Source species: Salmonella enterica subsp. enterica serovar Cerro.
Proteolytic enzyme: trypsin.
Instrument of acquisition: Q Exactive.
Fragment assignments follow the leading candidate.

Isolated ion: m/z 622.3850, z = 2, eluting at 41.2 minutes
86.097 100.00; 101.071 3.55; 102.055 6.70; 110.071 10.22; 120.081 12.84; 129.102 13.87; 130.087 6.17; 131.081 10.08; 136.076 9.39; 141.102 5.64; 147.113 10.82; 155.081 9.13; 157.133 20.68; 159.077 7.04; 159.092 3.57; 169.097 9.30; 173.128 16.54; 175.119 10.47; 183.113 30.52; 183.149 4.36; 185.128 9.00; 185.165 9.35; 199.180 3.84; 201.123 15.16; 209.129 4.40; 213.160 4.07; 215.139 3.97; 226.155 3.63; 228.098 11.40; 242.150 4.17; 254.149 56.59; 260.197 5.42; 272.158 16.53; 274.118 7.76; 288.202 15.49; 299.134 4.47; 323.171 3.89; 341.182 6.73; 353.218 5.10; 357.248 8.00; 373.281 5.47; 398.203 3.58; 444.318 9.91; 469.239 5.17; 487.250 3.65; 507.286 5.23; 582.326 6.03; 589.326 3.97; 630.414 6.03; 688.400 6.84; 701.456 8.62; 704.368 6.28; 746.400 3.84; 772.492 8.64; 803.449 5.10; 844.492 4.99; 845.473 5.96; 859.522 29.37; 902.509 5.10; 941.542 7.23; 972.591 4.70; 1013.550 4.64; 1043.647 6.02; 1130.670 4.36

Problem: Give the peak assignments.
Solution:
  147.113 y1 +K
  260.197 y2 +L
  373.281 y3 +L
  444.318 y4 +A
  630.414 y6 +SV
  701.456 y7 +A
  772.492 y8 +A
  859.522 y9 +S
  1043.647 y11 +AI
  1130.670 y12 +S
  201.123 b2 +IS
  272.158 b3 +A
  129.102 y1-H2O
  130.087 y1-NH3
  183.113 b2-H2O
  254.149 b3-H2O
  173.128 a2
  131.081 internal SA-CO
  157.133 internal AI-CO
  159.077 internal SA
  185.128 internal AI
  86.097 immonium L/I

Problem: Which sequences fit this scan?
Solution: ISAISAASVALLK (99%)